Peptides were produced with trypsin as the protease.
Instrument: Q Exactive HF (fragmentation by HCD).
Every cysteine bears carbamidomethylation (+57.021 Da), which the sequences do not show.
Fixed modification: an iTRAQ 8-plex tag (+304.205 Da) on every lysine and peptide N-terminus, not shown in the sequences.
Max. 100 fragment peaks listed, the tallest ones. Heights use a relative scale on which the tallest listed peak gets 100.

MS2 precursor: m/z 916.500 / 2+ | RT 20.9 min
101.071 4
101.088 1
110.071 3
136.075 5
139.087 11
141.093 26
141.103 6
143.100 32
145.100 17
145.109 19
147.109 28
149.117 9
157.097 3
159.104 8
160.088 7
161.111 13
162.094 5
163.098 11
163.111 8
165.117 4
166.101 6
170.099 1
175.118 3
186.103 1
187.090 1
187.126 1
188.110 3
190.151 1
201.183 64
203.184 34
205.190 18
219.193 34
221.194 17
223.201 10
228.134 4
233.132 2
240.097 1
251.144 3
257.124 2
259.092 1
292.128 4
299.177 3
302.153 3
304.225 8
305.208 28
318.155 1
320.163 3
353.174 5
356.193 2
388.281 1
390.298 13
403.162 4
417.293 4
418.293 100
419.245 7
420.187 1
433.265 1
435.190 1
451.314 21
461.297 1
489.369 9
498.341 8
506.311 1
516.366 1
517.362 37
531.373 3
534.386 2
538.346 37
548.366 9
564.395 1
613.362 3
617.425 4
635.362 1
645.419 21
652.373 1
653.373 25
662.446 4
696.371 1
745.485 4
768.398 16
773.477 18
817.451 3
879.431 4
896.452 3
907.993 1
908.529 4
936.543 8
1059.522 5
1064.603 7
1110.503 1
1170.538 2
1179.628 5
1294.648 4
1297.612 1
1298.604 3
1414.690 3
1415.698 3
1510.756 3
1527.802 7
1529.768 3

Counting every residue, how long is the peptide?
A total of 10 residues.

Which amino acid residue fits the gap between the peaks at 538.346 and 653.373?
Delta = 115.027; match: aspartate (D) (residue mass 115.027).

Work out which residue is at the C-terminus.
The residue is lysine (K).

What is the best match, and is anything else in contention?
LVQQYQN[Deamidated]DSK (confident, 99%)

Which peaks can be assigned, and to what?
- 418.293: b1
- 517.362: b2
- 538.346: y2
- 305.208: whole tag
- 653.373: y3
- 451.314: y1
- 645.419: b3
- 773.477: b4
- 768.398: y4
- 390.298: a1
- 489.369: a2
- 936.543: b5
- 1064.603: b6
- 136.075: imm Y
- 1059.522: y6
- 1179.628: b7
- 1294.648: b8
- 101.071: imm Q
- 879.431: y5-NH3
- 745.485: a4
- 617.425: a3
- 1298.604: y8-NH3
- 896.452: y5
- 1415.698: y9 isotope
- 1414.690: y9
- 356.193: int. VQQ
- 1170.538: y7-NH3
- 420.187: int. QQY
- 635.362: y3-H2O
- 1297.612: y8-H2O
- 907.993: prec-NH3^2+

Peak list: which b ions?
b1, b2, b3, b4, b5, b6, b7 and b8.